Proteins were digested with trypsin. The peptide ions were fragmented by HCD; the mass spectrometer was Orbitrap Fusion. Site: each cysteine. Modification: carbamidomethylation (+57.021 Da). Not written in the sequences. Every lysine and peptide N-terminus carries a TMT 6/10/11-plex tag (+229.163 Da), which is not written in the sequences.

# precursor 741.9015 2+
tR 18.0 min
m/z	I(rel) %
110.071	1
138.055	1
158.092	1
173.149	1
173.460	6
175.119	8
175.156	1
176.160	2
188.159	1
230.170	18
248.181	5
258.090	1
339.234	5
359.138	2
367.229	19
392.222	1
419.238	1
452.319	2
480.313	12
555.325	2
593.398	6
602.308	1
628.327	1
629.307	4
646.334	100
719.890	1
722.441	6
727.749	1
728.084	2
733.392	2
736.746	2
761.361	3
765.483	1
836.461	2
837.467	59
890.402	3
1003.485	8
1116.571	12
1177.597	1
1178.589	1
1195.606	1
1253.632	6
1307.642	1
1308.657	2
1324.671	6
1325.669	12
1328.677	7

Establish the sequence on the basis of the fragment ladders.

For precursor m/z 741.9015 and charge 2+: neutral mass 1481.788 Da.

y ladder, starting at 19.018 for water plus a proton, read from the C-terminus:
y1 175.119: +156.101 = R
y ion 646.334: +471.215 = an unread stretch
y ion 761.361: +115.027 = D
y ion 890.402: +129.041 = E
y ion 1003.485: +113.083 = L/I
y ion 1116.571: +113.086 = L/I
Difference between MH+ and the last y ion: 366.22 = H with the terminal +229.16

b series, read from the N-terminus, beginning at a proton (1.007):
b1 367.229: +366.222 = H with the terminal +229.16
b2 480.313: +113.084 = L/I
b3 593.398: +113.085 = L/I
b4 722.441: +129.043 = E
b5 837.467: +115.026 = D
b ion 1195.606: +358.139 = an unread stretch
Taking water and the last b ion from MH+ leaves 269.18 = a mass that would fit L/I + R

From b 1195.606, y 175.119 and the neutral mass: 113.08 = L/I

Result: HLLED[358.139 Da]LR, incomplete where a mass is shown. L = Leu or Ile.

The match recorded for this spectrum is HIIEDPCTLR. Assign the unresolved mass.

PC(cam)T weighs 358.131, for the gap of 358.139.
Total: 1481.786 Da calculated, 1481.788 Da from the precursor.

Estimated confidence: almost certain
Labelled peaks: 110.07 [imm H] | 158.09 [y1-NH3] | 175.12 [y1] | 230.17 [intact tag] | 258.09 [PC internal] | 339.23 [a1] | 359.14 [PCT internal] | 367.23 [b1] | 419.24 [b5^2] | 452.32 [a2] | 480.31 [b2] | 593.40 [b3] | 628.33 [y5-H2O] | 629.31 [y5-NH3] | 646.33 [y5] | 722.44 [b4] | 733.39 [precursor-NH3^2] | 761.36 [y6] | 837.47 [b5] | 890.40 [y7] | 1003.49 [y8] | 1116.57 [y9] | 1177.60 [b8-H2O] | 1195.61 [b8]